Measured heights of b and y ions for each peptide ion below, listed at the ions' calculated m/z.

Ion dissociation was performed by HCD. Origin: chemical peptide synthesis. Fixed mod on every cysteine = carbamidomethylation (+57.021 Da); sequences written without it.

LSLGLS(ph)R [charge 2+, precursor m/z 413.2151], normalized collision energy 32
201.123, 1000 [b(2)]
712.339, 400 [y(6)]
512.223, 380 [y(4)]
175.119, 330 [y(1)]
625.307, 220 [y(5)]
313.157, 60 [y(5)^2]
342.117, 40 [y(2)]
455.201, 30 [y(3)]

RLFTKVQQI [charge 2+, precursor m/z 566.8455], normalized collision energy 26
873.531, 1000 [b(7)]
501.298, 770 [b(8)^2]
745.472, 740 [b(6)]
260.160, 500 [y(2)]
646.404, 400 [b(5)]
518.309, 240 [b(4)]
388.219, 210 [y(3)]
437.269, 200 [b(7)^2]
417.261, 170 [b(3)]
487.287, 110 [y(4)]
270.192, 70 [b(2)]
976.583, 60 [y(8)]
615.382, 50 [y(5)]
716.430, 50 [y(6)]
132.102, 40 [y(1)]
863.499, 40 [y(7)]
373.240, 30 [b(6)^2]

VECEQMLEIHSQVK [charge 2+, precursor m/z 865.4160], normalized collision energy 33
598.331, 1000 [y(5)]
840.457, 730 [y(7)]
953.541, 700 [y(8)]
461.272, 660 [y(4)]
1084.582, 600 [y(9)]
389.149, 530 [b(3)]
711.415, 470 [y(6)]
751.361, 460 [y(12)^2]
229.118, 440 [b(2)]
1212.641, 280 [y(10)]
1341.683, 280 [y(11)]
518.192, 270 [b(4)]
246.181, 260 [y(2)]
1501.714, 240 [y(12)]
147.113, 190 [y(1)]
646.250, 170 [b(5)]
777.291, 170 [b(6)]
815.882, 160 [y(13)^2]

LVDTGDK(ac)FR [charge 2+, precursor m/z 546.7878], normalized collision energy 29
880.416, 1000 [y(7)]
213.160, 220 [b(2)]
765.389, 220 [y(6)]
664.341, 190 [y(5)]
979.484, 100 [y(8)]
328.187, 60 [b(3)]
492.293, 60 [y(3)]
175.119, 50 [y(1)]
322.187, 40 [y(2)]
607.320, 40 [y(4)]
383.198, 20 [y(6)^2]
490.246, 20 [y(8)^2]
429.234, 10 [b(4)]